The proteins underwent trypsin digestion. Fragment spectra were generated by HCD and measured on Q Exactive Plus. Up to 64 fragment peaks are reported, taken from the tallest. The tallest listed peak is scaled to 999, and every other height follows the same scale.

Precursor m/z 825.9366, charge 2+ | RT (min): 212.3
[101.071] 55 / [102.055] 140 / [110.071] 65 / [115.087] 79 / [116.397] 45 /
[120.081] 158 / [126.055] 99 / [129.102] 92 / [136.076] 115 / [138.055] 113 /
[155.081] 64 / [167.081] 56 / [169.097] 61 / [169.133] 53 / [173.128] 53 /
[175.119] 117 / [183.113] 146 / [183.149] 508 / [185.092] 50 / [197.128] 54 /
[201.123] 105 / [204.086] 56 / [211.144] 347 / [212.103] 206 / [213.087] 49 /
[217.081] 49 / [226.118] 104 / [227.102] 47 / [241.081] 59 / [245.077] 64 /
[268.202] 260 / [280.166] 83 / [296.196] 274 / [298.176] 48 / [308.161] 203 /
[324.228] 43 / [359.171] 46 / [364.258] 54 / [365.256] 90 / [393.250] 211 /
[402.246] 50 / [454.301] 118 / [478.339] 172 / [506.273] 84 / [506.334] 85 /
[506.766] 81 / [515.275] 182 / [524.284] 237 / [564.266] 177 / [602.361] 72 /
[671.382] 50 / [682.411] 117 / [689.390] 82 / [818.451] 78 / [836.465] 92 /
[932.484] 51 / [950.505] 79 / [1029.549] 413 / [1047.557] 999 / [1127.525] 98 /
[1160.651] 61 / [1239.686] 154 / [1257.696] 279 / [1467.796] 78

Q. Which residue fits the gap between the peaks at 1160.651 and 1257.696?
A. Measured gap 97.045 versus residue mass 97.053: a match to proline (P).

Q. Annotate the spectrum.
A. y(9) at 1047.557, internal-LP-CO at 183.149, y(9)-H2O at 1029.549, internal-LP at 211.144, y(11) at 1257.696, b(3)-H3PO4 at 296.196, y(9)++ at 524.284, b(4)-H3PO4 at 393.250, internal-PN at 212.103, y(9)-H2O++ at 515.275, imm F at 120.081, y(11)-H2O at 1239.686, b(2)-H3PO4 at 183.113, y(1) at 175.119, internal-SL at 201.123, y(7) at 836.465, b(5)-H3PO4 at 506.334, y(6) at 689.390, y(8) at 950.505, y(7)-H2O at 818.451, y(5) at 602.361, y(10) at 1160.651, internal-SL-CO at 173.128, y(3) at 402.246, y(6)-H2O at 671.382, internal-PNF at 359.171, internal-LPL at 324.228

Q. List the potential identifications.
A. IS(+79.97)LPLPNFSSLNLR - 0.98

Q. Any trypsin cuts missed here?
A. Count: 0.

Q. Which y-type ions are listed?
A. y1, y3, y5, y6, y7, y8, y9, y10 and y11.

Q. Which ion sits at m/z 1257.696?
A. m/z 1257.696 = y(11); the last 11 residues (PLPNFSSLNLR), charge 1+.